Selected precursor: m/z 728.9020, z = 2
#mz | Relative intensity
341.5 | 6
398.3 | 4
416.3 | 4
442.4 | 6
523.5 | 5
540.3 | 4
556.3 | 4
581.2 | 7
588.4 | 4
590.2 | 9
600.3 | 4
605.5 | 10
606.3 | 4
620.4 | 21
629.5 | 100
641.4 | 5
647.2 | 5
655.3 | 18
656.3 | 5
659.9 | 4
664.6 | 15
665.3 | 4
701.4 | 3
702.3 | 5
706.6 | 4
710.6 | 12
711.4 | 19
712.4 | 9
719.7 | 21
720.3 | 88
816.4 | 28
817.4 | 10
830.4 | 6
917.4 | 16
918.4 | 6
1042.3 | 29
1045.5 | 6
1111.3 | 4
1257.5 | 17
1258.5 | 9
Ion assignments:
y8: 816.4
y9: 917.4
y10: 1045.5
y12: 1257.5
y12^2: 629.5
b5: 540.3
b6: 641.4
y7-H2O: 701.4
y7-NH3: 702.3
y6 or y12-H2O^2: 620.4
y8 iso1: 817.4
y9 iso1: 918.4
y12 iso1: 1258.5
Sequence: AKPDKTPVTSPTSK
How sure: 99%
Could also be: -
Modified residues: none; Monoisotopic mass: 1455.7933 Da; Precursor mass error: -2.6 ppm; Cleavages seen: 4 of 13; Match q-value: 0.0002; Order not shown by the fragments: A1-K2, P3-D4, P7-K14

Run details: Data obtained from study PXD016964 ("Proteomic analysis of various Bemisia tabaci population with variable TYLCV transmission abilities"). This one is from Bemisia tabaci. Experimental condition: material: whole adult insects; medium: cotton seedlings. The protein sample was treated with trypsin for digestion. Instrument | LTQ Orbitrap Velos. The fragment scans are low resolution (about ±0.5 m/z).